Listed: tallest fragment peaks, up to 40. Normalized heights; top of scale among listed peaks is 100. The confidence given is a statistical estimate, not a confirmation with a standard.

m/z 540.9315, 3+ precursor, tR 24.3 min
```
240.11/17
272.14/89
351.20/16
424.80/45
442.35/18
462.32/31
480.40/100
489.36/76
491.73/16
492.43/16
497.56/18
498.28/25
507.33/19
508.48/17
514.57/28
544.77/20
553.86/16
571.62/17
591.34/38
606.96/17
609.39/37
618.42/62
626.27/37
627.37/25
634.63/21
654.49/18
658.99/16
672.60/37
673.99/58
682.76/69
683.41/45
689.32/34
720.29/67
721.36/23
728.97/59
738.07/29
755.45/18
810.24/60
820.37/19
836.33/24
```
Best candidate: QKEEEEKEEAMLK, confident
PTMs: none
Chemical formula: C67H113N17O27S
Calculated monoisotopic mass: 1619.7713 Da
Mass error: +0.9 ppm
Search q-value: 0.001
Measured neutral mass: 1619.773 Da
Ions assigned: b2-NH3+ 240.11, y7++ 424.80, b7-H2O++ 442.35, y4+ 462.32, y8++ 489.36, b12+++ or y12-H2O+++ 492.43, b4-NH3+ or y12+++ 498.28, y9++ 553.86, y5+ 591.34, b10-H2O++ 606.96, y10++ 618.42, b5-H2O+ 626.27, y11++ 682.76, y6+ 720.29, y6+ isotope 721.36, b12++ or y12-H2O++ 738.07

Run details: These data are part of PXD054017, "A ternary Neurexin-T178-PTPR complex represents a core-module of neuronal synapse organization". The study's record names Mus musculus and Rattus norvegicus. Sample details: material: brain membrane fraction; treatment: control IgG affinity purification; method: Orbitrap Elite, CID top10. Protease used: trypsin. Fragmentation used: CID. Expect fragment mass errors of up to 0.5 m/z.